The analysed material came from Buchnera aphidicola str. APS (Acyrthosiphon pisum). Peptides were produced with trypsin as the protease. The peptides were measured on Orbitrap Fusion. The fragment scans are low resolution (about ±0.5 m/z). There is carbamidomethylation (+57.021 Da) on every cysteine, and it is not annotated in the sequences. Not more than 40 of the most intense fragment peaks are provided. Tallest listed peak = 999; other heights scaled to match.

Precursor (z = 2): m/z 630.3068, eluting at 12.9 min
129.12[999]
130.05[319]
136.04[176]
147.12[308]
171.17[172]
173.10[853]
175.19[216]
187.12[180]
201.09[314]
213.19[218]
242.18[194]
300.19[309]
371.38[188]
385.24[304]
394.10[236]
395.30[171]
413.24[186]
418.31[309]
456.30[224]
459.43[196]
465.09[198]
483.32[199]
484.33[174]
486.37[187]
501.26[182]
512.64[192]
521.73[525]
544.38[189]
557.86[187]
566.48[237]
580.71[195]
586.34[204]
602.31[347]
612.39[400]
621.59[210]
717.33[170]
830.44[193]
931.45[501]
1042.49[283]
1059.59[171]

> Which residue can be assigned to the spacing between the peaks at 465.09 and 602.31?
The residue mass of histidine (H) is 137.06, which matches the gap of 137.22.

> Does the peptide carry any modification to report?
No.

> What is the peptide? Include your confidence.
SIQTIDHACSK (confidence 0.99)

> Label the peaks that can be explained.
{"129.12": "y1-H2O", "147.12": "y1", "173.10": "a2", "201.09": "b2", "394.10": "y3", "413.24": "b4-NH3", "465.09": "y4", "602.31": "y5", "621.59": "prec-H2O^2", "717.33": "y6", "830.44": "y7", "931.45": "y8", "1042.49": "y9-NH3", "1059.59": "y9"}

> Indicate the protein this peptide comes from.
Ribosomal large subunit pseudouridine synthase B (rluB, P57369), residues 170 to 180.

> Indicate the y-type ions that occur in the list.
y1, y3, y4, y5, y6, y7, y8 and y9.